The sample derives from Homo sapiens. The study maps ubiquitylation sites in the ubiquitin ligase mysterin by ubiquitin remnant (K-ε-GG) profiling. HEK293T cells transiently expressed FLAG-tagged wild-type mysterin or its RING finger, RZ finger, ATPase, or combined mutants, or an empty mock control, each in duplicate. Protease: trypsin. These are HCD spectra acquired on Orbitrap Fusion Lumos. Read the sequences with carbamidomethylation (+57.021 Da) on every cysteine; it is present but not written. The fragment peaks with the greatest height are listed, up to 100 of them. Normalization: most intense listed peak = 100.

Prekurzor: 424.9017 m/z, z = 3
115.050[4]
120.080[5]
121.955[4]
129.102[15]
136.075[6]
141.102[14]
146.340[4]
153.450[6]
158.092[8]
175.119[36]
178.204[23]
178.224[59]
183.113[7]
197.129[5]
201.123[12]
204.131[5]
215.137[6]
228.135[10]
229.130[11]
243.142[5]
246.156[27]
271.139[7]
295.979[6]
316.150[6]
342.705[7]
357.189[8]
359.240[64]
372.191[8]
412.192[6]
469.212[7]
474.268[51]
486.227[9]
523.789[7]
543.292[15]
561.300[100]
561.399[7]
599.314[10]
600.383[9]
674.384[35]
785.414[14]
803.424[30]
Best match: INK[GG]ELSDLAR (0.99)
Elemental formula: C53H93N17O19
Theoretical neutral mass: 1271.6834 Da
Error: -0.1 ppm
Intensity explained: 68%
Backbone bonds with an ion: 8 of 9
Protein: Ubiquitin-conjugating enzyme E2 D3 (UBE2D3, P61077)
Residues: 6-15
Organism: Homo sapiens
Marked peaks: y5 561.300, y3 359.240, y4 474.268, y1 175.119, y6 674.384, y7 803.424, y2 246.156, y5-H2O 543.292, y7-H2O 785.414, LS internal 201.123, y2-NH3 229.130, b2 228.135, b4 599.314, NK[GG]E internal 486.227, NK[GG] internal 357.189, y1-NH3 158.092, K[GG]E internal 372.191, LS-H2O internal 183.113, LSD internal 316.150